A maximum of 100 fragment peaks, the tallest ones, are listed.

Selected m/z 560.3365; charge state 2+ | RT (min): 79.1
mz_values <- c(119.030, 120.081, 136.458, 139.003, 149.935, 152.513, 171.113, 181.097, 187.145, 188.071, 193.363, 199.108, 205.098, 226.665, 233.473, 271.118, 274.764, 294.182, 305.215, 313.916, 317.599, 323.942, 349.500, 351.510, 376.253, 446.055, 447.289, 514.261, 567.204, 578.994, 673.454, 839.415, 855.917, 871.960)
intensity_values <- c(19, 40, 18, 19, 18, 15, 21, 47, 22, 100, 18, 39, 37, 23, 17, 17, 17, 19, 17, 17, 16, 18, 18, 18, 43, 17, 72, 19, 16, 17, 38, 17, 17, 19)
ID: (tmtpro)-AALLELW
Confidence: highly likely
Not ruled out: none
Modifications: a TMTpro tag on the N-terminus
Formula: C48[13C]7H87N9[15N]2O13
Calculated monoisotopic mass: 1118.6660 Da
Precursor error: -6.8 ppm
Matched intensity: 23%
Bond coverage: 4 of 6
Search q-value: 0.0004
Taxon: Homo sapiens
Peptide ends: one end was not made by the enzyme
Order not shown by the fragments: E5-L6
Labelled peaks:
205.098 → y1 +W
376.253 → b1 +(tmtpro)-A
447.289 → b2 +A
673.454 → b4 +LL
305.215 → whole tag

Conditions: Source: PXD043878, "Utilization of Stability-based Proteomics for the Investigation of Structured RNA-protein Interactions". The sample analysed here came from Homo sapiens. Recorded for this sample: strain: LNCaP; material: nuclear lysate. Proteolytic enzyme: trypsin. MS/MS on Orbitrap Exploris 480, fragmentation by HCD.